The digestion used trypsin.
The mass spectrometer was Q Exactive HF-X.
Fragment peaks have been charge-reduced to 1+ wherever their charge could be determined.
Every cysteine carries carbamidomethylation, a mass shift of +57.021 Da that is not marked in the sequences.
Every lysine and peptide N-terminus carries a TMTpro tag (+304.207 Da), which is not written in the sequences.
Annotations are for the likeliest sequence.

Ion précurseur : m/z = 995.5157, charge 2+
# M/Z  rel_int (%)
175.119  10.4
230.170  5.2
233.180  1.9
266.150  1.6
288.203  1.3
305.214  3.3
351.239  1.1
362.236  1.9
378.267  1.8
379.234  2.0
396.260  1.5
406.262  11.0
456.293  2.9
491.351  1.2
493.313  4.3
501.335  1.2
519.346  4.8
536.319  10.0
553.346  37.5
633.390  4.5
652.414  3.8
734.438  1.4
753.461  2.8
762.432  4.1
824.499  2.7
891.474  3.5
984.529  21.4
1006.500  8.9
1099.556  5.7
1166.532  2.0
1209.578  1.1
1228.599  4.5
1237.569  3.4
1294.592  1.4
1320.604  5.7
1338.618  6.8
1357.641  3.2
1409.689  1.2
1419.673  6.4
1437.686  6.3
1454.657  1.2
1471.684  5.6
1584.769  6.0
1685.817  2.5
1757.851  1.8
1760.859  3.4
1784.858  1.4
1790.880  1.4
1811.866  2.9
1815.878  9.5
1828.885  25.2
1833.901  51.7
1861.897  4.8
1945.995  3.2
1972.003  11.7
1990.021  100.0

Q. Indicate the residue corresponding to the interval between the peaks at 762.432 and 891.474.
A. A residue mass of 129.043, that of glutamate (E), matches the observed gap of 129.042.

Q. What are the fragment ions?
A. y1 = 175.12; y2 = 288.20; y4 = 456.29; y5 = 553.35; y6 = 652.41; y7 = 753.46; y8 = 824.50; y9 = 984.53; y10 = 1099.56; y11 = 1228.60; y12 = 1357.64; y13 = 1471.68; y14 = 1584.77; b1 = 406.26; b2 = 519.35; b3 = 633.39; b4 = 762.43; b5 = 891.47; b6 = 1006.50; b7 = 1166.53; b8 = 1237.57; b9 = 1338.62; b10 = 1437.69; y5-NH3 = 536.32; y13-NH3 = 1454.66; b2-H2O = 501.34; b9-H2O = 1320.60; b10-H2O = 1419.67; a1 = 378.27; a2 = 491.35; a4 = 734.44; a8 = 1209.58; a10 = 1409.69; precursor = 1990.02; int(PPA) = 266.15; int(PPAI) = 379.23; whole tag = 305.21

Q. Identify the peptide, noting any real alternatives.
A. TLNEEDCATVPPAIR
ID confidence: confident

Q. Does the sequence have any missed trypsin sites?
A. Zero missed sites.

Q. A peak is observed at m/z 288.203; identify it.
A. At m/z 288.203 the ion is y2, which denotes the last 2 residues (IR), charge 1+.

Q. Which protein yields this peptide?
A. Succinate dehydrogenase [ubiquinone] flavoprotein subunit, mitochondrial (LOC103055336, A0A9F2RA87), residues 423 to 437.